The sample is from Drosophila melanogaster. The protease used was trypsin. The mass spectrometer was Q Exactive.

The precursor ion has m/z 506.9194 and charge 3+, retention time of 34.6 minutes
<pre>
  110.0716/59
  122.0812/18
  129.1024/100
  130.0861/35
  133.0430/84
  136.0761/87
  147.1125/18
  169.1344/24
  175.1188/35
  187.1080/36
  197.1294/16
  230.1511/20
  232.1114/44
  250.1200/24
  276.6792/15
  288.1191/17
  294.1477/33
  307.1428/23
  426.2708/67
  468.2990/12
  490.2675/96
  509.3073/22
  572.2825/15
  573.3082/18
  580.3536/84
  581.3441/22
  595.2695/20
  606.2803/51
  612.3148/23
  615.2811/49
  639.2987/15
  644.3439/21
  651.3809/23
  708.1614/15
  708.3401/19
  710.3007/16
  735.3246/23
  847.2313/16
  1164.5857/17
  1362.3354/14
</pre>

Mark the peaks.
| m/z | ion |
|---|---|
| 129.1024 | y1-H2O |
| 490.2675 | y4 |
| 133.0430 | imm. C(cam) |
| 426.2708 | y4-CH4SO |
| 130.0861 | y1-NH3 |
| 294.1477 | y2 |
| 651.3809 | b7 |
| 509.3073 | b5 |
| 644.3439 | y6-CH4SO |
| 595.2695 | y11-NH3++ |
| 230.1511 | y2-CH4SO |
| 708.3401 | y6 |
| 147.1125 | y1 |
| 573.3082 | y5-CH4SO |

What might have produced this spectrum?
SPKPVAAC(+57.02)AM(+15.99)PVM(+15.99)K, probability 99%

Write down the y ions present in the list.
y1, y2, y4 and y6.

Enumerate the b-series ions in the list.
b5 and b7.

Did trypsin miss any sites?
Zero missed sites.